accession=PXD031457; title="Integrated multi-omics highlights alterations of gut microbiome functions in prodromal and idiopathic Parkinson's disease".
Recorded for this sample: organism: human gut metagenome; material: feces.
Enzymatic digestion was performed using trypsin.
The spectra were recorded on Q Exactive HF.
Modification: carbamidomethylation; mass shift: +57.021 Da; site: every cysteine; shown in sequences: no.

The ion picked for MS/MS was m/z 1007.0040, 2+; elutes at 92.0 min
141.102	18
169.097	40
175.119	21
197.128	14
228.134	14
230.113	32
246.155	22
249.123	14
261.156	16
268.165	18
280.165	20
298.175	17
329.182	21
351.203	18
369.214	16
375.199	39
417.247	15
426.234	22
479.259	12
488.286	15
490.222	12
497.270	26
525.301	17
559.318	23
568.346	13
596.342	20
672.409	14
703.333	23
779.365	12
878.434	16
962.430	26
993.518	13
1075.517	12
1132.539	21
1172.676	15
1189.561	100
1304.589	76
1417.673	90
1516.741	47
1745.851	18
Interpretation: APVTQVLDGGLCVNVDEAR (0.99)
Formula: C84H141N25O30S | Error: -3.1 ppm | Observed mass: 2011.993 Da
Annotated peaks: y(1) at 175.119, y(2) at 246.155, y(3) at 375.199, y(4) at 490.222, y(6) at 703.333, y(8) at 962.430, y(9) at 1075.517, y(10) at 1132.539, y(11) at 1189.561, y(12) at 1304.589, y(13) at 1417.673, y(14) at 1516.741, y(16) at 1745.851, b(2) at 169.097, b(3) at 268.165, b(4) at 369.214, b(5) at 497.270, b(6) at 596.342, b(4)-H2O at 351.203, b(5)-H2O at 479.259, a(2) at 141.102, a(6) at 568.346, int PV at 197.128, int QV at 228.134, int TQ at 230.113, int PVT-H2O at 280.165, int PVT at 298.175, int VTQ at 329.182, int PVTQ at 426.234, int PVTQV at 525.301